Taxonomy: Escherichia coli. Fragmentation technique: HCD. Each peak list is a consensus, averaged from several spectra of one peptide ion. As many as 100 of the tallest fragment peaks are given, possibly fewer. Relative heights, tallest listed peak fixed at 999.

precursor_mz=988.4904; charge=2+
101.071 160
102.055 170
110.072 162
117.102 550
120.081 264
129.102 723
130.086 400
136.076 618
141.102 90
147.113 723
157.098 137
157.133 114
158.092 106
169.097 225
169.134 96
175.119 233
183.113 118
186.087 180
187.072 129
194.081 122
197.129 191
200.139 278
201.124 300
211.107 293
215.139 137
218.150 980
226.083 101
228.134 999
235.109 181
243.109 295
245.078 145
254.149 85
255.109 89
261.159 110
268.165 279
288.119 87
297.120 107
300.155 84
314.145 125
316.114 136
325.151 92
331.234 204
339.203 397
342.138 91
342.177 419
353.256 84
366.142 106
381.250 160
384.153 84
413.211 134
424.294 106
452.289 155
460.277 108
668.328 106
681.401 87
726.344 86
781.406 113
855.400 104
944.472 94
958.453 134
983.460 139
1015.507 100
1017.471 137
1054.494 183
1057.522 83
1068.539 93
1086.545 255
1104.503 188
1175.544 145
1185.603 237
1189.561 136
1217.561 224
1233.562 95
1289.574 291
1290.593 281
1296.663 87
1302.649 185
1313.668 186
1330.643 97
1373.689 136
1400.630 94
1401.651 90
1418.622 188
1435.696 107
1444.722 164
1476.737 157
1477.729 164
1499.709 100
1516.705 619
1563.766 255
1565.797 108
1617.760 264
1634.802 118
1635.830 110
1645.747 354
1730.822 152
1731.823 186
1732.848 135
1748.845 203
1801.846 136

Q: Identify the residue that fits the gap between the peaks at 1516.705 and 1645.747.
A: The observed gap, 129.042, agrees with the residue mass of glutamate (E), 129.043.

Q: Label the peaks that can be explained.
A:
- 228.134: b2
- 218.150: y2
- 147.113: y1
- 129.102: y1-H2O
- 1516.705: b14
- 136.076: imm Y
- 342.177: b3
- 130.086: y1-NH3
- 1645.747: b15
- 201.124: y2-NH3
- 243.109: internal QN
- 211.107: b2-NH3
- 200.139: a2
- 1617.760: a15
- 1086.545: y10
- 1563.766: y14
- 1185.603: y11
- 331.234: y3
- 1748.845: y16
- 1313.668: y12
- 1731.823: y16-NH3
- 235.109: internal AY
- 186.087: internal NA
- 102.055: imm E
- 1477.729: y13 M+1
- 101.071: imm Q
- 1476.737: y13
- 1730.822: y16-H2O
- 1732.848: y16-NH3 M+1
- 413.211: b4
- 314.145: internal QNA
- 1634.802: y15
- 781.406: y7
- 1635.830: y15 M+1
- 460.277: y4
- 158.092: internal NA-CO
- 668.328: y6
- 1015.507: y9
- 944.472: y8
- 1068.539: y10-H2O
- 325.151: b3-NH3

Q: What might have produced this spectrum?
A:
#1 VQNASYQVAAYLADEIAK and a sodium ion in place of a proton (+21.982 Da), position not fixed by the fragments (confidence 99%)

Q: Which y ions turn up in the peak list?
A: y1, y2, y3, y4, y6, y7, y8, y9, y10, y11, y12, y13, y14, y15 and y16.